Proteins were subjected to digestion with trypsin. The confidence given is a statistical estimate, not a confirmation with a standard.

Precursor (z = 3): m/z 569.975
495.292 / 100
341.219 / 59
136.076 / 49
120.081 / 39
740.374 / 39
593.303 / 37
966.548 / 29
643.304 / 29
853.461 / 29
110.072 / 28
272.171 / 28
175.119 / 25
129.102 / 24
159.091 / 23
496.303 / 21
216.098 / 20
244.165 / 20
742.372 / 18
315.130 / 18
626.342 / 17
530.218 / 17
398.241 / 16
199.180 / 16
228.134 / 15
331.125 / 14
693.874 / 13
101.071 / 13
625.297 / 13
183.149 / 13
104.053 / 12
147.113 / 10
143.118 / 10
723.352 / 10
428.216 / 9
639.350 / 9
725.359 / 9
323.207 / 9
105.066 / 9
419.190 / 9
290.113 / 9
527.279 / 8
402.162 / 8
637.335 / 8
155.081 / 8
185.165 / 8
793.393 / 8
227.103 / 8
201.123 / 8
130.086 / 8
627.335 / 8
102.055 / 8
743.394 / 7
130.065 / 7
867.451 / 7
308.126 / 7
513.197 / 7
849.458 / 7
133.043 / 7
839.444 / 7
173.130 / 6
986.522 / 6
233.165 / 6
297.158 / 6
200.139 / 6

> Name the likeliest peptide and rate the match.
SQDAQLVLLNMPGPPK (99%)

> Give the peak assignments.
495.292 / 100 [y_5]
341.219 / 59 [y_3]
136.076 / 49 [unknown]
120.081 / 39 [unknown]
740.374 / 39 [y_7]
593.303 / 37 [unknown]
966.548 / 29 [y_9]
643.304 / 29 [b_6]
853.461 / 29 [y_8]
110.072 / 28 [unknown]
272.171 / 28 [unknown]
175.119 / 25 [unknown]
129.102 / 24 [y_1-18]
159.091 / 23 [unknown]
496.303 / 21 [unknown]
216.098 / 20 [b_2]
244.165 / 20 [y_2]
742.372 / 18 [b_7]
315.130 / 18 [int(QDA)]
626.342 / 17 [unknown]
530.218 / 17 [b_5]
398.241 / 16 [y_4]
199.180 / 16 [unknown]
228.134 / 15 [int(LN)]
331.125 / 14 [b_3]
693.874 / 13 [unknown]
101.071 / 13 [Q immonium]
625.297 / 13 [b_6-18]
183.149 / 13 [unknown]
104.053 / 12 [M immonium]
147.113 / 10 [y_1]
143.118 / 10 [unknown]
723.352 / 10 [y_7-17]
428.216 / 9 [int(DAQL)]
639.350 / 9 [unknown]
725.359 / 9 [unknown]
323.207 / 9 [y_3-18]
105.066 / 9 [unknown]
419.190 / 9 [unknown]
290.113 / 9 [unknown]
527.279 / 8 [unknown]
402.162 / 8 [b_4]
637.335 / 8 [unknown]
155.081 / 8 [int(PG)]
185.165 / 8 [unknown]
793.393 / 8 [unknown]
227.103 / 8 [unknown]
201.123 / 8 [unknown]
130.086 / 8 [y_1-17]
627.335 / 8 [unknown]
102.055 / 8 [unknown]
743.394 / 7 [unknown]
130.065 / 7 [unknown]
867.451 / 7 [unknown]
308.126 / 7 [unknown]
513.197 / 7 [b_5-17]
849.458 / 7 [unknown]
133.043 / 7 [unknown]
839.444 / 7 [unknown]
173.130 / 6 [unknown]
986.522 / 6 [unknown]
233.165 / 6 [unknown]
297.158 / 6 [unknown]
200.139 / 6 [int(LN-28)]

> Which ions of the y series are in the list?
y1, y2, y3, y4, y5, y7, y8 and y9.

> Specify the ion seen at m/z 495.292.
Ion y_5 is the peak at m/z 495.292: the last 5 residues (PGPPK), charge 1+.